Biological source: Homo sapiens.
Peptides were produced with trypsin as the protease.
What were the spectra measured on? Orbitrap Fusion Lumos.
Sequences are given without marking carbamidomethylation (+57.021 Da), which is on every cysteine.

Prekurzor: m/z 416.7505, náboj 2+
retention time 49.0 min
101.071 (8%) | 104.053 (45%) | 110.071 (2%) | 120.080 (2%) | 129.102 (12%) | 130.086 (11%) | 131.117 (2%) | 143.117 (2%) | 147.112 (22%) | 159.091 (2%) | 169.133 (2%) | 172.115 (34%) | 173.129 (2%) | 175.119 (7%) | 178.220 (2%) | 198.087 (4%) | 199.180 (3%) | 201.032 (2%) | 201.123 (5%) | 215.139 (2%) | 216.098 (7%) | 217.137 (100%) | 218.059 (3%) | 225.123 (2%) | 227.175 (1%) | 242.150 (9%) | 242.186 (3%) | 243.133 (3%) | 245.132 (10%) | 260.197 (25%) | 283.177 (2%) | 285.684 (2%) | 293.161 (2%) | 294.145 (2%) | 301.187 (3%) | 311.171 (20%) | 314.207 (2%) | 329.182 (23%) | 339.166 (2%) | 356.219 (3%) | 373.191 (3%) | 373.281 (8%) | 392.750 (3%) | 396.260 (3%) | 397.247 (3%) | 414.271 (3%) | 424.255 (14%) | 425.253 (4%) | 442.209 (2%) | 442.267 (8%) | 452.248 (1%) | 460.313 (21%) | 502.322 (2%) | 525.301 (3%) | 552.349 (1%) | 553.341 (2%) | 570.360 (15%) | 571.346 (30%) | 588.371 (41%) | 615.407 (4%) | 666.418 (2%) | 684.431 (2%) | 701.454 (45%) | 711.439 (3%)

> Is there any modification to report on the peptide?
Negative.

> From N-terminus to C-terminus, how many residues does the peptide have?
A total of 7 residues.

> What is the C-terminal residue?
Lysine (K)

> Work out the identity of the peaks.
- 217.137: a2
- 104.053: imm(M)
- 701.454: y6
- 588.371: y5
- 571.346: y5-NH3
- 260.197: y2
- 329.182: int. LQS
- 147.112: y1
- 460.313: y4
- 311.171: int. LQS-H2O
- 570.360: y5-H2O
- 129.102: y1-H2O
- 130.086: y1-NH3
- 245.132: b2
- 242.150: int. LQ
- 442.267: int. LQSL
- 373.281: y3
- 101.071: imm(Q)
- 216.098: int. QS
- 201.123: int. SL
- 198.087: int. QS-H2O
- 199.180: int. LL-CO
- 242.186: y2-H2O
- 373.191: b3
- 314.207: int. SLL
- 442.209: b4-H2O
- 285.684: y5-H2O^2+
- 684.431: y6-NH3
- 173.129: int. SL-CO
- 227.175: int. LL

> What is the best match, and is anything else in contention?
- MLQSLLK	0.90
- MLQSIIK	0.05
Mass alone cannot separate the I and L versions.

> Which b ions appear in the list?
b2 and b3.

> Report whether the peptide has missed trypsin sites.
It has none.

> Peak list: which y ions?
y1, y2, y3, y4, y5 and y6.

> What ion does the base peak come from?
m/z 217.137 is labelled a2, which refers to the first 2 residues (ML), charge 1+, minus CO.